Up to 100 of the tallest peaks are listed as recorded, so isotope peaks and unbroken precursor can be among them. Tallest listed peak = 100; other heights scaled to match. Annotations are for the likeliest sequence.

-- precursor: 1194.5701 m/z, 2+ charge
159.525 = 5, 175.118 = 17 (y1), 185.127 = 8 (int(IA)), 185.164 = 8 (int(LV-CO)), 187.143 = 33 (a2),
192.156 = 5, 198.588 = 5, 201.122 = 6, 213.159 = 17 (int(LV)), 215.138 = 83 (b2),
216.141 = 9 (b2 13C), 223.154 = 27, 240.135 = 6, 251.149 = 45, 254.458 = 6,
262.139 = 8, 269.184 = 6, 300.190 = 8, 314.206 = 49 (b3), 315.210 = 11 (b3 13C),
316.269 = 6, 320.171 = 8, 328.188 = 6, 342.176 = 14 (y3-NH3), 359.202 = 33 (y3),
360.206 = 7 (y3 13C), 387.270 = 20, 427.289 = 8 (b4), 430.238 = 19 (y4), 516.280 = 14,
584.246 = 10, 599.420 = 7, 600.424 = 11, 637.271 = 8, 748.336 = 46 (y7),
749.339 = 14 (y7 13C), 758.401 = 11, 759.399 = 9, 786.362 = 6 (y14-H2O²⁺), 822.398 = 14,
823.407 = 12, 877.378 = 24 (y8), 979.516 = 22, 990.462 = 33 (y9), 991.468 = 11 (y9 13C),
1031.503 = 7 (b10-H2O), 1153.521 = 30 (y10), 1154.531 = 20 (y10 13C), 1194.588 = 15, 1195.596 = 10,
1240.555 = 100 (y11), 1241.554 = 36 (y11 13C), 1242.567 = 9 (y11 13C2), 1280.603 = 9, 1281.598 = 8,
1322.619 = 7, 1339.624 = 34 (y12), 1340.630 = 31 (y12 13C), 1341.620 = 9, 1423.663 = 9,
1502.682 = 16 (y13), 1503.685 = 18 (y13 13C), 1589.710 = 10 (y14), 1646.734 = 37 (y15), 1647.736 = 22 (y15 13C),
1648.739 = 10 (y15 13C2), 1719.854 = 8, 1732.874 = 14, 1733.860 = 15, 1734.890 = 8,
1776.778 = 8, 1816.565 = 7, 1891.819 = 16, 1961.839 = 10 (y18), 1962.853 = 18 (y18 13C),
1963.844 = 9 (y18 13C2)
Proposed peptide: TLVIADEGSYVSYLEGC(+57.02)TAPSR
How sure: firm, 99%
Elemental formula: C103H162N26O37S | Calculated mass: 2387.1315 Da | Precursor mass error: -2.4 ppm | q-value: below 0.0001 | Species: Flavobacterium johnsoniae | Residues whose order the peaks leave open: T1-L2, A5-E7, G16-T18, P20-S21

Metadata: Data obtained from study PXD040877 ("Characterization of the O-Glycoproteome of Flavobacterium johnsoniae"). Species sampled: Flavobacterium johnsoniae UW101. Sample details: strain: UW101; material: soluble fraction; extract: SDS-PAGE gel bands, trypsin digest. The enzyme used for digestion was trypsin. Instrument of acquisition: Orbitrap Fusion Lumos.